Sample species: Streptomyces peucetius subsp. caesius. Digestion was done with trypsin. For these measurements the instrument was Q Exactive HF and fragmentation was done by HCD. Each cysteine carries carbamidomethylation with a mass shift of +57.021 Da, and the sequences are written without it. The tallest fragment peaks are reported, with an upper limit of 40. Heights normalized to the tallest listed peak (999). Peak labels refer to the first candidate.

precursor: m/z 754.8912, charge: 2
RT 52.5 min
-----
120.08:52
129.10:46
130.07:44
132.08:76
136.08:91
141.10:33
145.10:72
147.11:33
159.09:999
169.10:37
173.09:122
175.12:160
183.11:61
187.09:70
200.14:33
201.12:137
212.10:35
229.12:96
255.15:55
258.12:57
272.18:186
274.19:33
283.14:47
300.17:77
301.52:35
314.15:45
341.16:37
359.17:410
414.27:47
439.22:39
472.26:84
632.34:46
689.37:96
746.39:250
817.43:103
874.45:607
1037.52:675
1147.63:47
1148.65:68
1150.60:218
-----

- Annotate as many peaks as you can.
  175.12 = y_1 +R | 274.19 = y_2 +V | 632.34 = y_5 +PNF | 689.37 = y_6 +G | 746.39 = y_7 +G | 817.43 = y_8 +A | 874.45 = y_9 +G | 1037.52 = y_10 +Y | 1150.60 = y_11 +L | 173.09 = b_2 +TA | 359.17 = b_3 +W | 472.26 = b_4 +L | 341.16 = b_3-H2O | 145.10 = a_2 | 212.10 = int. PN | 258.12 = int. AW | 120.08 = immonium F | 136.08 = immonium Y | 159.09 = immonium W

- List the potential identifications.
  TAWLYGAGGPNFVR 99%

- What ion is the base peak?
  What appears at m/z 159.09 is immonium W, namely the immonium ion of tryptophan.

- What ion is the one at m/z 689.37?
  The peak at m/z 689.37 is assigned to y_6, which represents the last 6 residues (GPNFVR), charge 1+.

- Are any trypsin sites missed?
  Zero missed sites.